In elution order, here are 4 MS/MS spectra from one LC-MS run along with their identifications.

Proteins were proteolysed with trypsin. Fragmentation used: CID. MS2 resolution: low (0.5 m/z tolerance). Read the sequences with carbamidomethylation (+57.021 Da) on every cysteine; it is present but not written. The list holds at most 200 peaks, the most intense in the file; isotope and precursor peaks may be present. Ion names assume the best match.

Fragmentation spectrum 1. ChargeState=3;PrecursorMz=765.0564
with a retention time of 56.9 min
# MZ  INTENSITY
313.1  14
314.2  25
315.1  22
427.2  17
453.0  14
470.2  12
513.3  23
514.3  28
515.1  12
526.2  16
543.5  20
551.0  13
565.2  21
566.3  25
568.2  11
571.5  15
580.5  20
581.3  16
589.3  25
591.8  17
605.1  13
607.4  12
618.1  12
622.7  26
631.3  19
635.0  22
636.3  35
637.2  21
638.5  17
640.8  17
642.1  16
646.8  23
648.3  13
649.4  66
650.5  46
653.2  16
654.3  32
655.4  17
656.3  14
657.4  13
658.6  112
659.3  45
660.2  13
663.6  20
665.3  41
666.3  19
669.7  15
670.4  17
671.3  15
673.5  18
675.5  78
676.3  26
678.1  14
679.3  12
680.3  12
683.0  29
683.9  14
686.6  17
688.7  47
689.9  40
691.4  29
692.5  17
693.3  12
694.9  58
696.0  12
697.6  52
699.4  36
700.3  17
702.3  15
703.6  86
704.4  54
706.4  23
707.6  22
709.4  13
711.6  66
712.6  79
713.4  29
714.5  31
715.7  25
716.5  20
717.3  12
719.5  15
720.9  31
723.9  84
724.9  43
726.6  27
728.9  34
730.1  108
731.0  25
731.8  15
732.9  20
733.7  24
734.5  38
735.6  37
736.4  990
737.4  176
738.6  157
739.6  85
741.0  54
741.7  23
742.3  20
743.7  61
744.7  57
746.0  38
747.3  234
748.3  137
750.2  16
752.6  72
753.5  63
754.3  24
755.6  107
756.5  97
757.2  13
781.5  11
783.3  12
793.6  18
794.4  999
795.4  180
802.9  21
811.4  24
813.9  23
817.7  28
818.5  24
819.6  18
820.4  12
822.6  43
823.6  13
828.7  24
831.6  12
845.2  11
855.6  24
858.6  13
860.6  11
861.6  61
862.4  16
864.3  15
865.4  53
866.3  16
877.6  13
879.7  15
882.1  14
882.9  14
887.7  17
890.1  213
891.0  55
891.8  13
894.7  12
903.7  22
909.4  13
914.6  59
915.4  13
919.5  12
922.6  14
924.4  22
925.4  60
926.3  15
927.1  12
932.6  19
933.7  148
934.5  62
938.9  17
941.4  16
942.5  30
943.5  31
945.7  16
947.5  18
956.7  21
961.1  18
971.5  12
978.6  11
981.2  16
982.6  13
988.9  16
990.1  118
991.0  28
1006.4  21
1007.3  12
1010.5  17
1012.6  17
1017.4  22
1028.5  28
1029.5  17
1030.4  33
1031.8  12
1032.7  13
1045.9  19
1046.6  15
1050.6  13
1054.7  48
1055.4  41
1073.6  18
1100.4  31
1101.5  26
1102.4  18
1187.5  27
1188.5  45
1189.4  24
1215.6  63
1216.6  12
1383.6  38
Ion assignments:
| m/z | ion |
|---|---|
| 314.2 | b3 |
| 514.3 | b5 |
| 515.1 | b5 isotope |
| 703.6 | y20+++ or y13++ |
| 890.1 | y17++ |
| 933.7 | y18++ |
| 943.5 | b10 |
| 990.1 | y19++ |
Call: ALELSGSDLGGCNLYVAEAKPK via the M+1 peak - 90%
Theoretical neutral mass: 2291.1467 Da | Backbone bonds with an ion: 4 of 21

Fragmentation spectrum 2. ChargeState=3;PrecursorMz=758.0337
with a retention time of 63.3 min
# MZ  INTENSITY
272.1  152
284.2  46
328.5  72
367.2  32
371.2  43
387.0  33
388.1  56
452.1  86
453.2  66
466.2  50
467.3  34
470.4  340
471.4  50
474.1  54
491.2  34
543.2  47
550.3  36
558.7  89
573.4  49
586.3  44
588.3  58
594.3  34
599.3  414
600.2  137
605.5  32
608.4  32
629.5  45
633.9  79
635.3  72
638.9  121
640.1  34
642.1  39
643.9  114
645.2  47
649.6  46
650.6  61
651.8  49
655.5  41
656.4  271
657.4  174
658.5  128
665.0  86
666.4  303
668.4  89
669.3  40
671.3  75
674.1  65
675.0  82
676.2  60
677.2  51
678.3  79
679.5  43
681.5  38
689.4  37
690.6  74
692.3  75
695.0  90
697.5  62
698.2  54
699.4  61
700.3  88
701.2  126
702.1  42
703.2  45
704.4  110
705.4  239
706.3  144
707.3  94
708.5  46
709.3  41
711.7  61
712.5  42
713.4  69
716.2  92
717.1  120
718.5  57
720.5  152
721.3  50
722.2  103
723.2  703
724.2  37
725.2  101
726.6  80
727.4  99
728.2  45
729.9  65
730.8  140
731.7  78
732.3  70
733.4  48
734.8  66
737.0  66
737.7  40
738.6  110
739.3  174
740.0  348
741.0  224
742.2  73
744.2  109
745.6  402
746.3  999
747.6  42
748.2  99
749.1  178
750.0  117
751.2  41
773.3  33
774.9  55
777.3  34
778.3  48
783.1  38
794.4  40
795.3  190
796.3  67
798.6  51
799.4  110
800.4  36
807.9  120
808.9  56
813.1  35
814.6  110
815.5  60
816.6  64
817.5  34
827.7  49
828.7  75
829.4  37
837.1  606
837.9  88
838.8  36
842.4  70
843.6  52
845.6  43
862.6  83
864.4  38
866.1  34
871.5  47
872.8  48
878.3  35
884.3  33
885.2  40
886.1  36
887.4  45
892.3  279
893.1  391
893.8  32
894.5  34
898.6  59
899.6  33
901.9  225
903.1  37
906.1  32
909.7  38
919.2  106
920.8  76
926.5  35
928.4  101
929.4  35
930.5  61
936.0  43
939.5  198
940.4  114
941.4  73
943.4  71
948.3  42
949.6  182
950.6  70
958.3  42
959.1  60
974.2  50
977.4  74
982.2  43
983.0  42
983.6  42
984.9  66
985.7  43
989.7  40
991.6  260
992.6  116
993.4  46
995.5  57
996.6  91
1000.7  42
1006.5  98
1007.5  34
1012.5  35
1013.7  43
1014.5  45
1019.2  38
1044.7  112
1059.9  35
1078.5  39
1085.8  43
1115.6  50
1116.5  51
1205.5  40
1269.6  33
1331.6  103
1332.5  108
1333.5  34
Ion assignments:
| m/z | ion |
|---|---|
| 272.1 | y2 |
| 470.4 | b4 |
| 471.4 | b4 isotope |
| 599.3 | y5 |
| 600.2 | y5 isotope |
| 638.9 | y11++ |
| 665.0 | b12++ |
| 700.3 | y6 |
| 720.5 | b13-H2O++ |
| 739.3 | y13++ |
| 795.3 | b7 |
| 837.1 | b15++ |
| 901.9 | y16++ |
| 943.4 | y8 |
| 991.6 | b18-H2O++ |
| 995.5 | b9 |
Call: ELINPEVTVTMTENTPDDPR via the M+1 peak - 99%
Theoretical neutral mass: 2270.0736 Da | Backbone bonds with an ion: 7 of 19

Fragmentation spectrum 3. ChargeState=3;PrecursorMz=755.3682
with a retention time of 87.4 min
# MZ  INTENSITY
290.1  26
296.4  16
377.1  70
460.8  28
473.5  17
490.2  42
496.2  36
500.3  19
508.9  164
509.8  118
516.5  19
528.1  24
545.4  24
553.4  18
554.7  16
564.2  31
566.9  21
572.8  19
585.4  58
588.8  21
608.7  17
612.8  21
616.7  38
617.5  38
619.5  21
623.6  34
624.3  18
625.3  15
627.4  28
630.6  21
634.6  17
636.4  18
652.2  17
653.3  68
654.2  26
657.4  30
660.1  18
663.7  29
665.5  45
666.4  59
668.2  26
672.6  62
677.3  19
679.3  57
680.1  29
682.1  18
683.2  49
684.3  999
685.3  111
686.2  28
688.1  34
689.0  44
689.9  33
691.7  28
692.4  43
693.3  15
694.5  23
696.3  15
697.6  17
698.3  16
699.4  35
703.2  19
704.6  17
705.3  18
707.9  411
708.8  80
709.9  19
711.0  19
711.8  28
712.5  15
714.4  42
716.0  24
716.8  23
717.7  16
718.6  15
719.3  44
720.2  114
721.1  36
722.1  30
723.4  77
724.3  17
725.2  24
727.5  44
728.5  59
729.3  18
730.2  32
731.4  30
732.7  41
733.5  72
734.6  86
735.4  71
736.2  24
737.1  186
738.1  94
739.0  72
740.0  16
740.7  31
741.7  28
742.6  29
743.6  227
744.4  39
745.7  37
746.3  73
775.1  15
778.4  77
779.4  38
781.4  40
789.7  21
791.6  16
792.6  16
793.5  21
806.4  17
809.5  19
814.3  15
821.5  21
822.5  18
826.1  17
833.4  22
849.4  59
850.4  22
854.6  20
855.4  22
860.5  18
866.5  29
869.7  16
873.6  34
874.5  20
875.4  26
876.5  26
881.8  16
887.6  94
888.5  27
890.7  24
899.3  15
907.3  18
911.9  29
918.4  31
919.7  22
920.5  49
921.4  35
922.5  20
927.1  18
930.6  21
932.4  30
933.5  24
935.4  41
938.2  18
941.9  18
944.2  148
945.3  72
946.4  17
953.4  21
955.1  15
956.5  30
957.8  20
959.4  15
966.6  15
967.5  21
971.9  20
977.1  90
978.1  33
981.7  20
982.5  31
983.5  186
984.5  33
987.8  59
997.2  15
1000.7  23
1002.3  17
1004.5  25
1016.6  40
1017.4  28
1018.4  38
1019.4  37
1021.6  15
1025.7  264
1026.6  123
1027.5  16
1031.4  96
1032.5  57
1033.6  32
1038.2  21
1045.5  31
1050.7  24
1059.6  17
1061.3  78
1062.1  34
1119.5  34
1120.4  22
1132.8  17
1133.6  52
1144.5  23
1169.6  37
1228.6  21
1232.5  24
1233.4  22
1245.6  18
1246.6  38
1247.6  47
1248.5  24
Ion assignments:
| m/z | ion |
|---|---|
| 290.1 | y2 |
| 377.1 | y3 |
| 490.2 | y4 |
| 653.3 | y5 |
| 654.2 | y5 isotope |
| 679.3 | b6 |
| 707.9 | y12++ |
| 734.6 | y13-H2O++ or y13-NH3++ |
| 743.6 | y13++ |
| 778.4 | b7 |
| 779.4 | b7 isotope |
| 887.6 | b16++ |
| 920.5 | b9 |
| 921.4 | b9 isotope |
| 944.2 | b17++ or y7 |
| 1031.4 | y8 |
| 1032.5 | y8 isotope |
| 1119.5 | b11 |
| 1120.4 | b11 isotope |
| 1144.5 | y9 |
| 1232.5 | b12 |
| 1233.4 | b12 isotope |
Call: YTDDALVAAAQLSYQYISDR via the M+1 peak - 99%
Theoretical neutral mass: 2262.0804 Da | Backbone bonds with an ion: 10 of 19

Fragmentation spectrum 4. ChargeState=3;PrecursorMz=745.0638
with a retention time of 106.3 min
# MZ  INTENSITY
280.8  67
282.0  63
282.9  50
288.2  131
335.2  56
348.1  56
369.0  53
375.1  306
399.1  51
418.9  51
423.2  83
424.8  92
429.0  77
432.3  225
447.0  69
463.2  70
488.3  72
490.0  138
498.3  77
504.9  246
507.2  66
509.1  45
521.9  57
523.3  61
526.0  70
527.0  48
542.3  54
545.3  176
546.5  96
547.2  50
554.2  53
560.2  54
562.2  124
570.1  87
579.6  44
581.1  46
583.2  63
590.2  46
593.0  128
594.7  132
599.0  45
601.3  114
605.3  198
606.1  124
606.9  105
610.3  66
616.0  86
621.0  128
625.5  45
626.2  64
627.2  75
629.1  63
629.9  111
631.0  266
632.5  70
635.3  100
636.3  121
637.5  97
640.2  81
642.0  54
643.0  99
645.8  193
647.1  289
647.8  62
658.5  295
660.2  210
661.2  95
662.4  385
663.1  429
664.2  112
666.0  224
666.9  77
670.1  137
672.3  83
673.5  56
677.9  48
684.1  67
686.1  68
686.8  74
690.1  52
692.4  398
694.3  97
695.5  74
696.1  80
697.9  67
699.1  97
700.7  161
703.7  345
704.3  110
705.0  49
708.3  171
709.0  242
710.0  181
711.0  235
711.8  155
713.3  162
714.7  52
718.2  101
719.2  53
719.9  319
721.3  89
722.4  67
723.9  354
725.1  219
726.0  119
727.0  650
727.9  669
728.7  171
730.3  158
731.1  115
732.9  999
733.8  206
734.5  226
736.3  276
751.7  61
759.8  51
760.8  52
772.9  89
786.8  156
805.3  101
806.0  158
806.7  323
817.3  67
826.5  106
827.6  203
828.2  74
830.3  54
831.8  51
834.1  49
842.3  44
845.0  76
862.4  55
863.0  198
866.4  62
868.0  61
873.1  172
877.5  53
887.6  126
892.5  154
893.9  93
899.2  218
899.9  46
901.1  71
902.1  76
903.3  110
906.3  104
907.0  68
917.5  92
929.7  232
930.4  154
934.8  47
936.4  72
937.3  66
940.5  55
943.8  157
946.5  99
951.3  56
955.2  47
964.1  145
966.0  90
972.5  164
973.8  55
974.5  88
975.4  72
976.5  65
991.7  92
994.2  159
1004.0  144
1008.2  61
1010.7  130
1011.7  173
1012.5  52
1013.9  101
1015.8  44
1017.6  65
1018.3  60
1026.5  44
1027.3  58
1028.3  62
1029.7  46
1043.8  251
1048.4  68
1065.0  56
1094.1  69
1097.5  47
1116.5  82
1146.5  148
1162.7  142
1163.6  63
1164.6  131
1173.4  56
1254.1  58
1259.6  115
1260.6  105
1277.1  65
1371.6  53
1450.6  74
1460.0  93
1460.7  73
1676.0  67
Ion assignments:
| m/z | ion |
|---|---|
| 288.2 | y2 |
| 375.1 | y3 |
| 399.1 | b4 |
| 488.3 | y4 |
| 498.3 | b5 |
| 545.3 | y5 |
| 601.3 | y11++ |
| 660.2 | y6 |
| 661.2 | y6 isotope |
| 666.0 | b13++ |
| 708.3 | y13++ |
| 730.3 | b14++ |
| 868.0 | y16++ |
| 873.1 | b17++ |
| 917.5 | y17++ |
| 929.7 | b18++ |
| 1146.5 | b11 |
| 1259.6 | b12 |
| 1260.6 | b12 isotope |
Call: LLGDVTAFVDDIAEIDGLSLR via the M+1 peak - 90%
Theoretical neutral mass: 2231.1685 Da | Backbone bonds with an ion: 13 of 20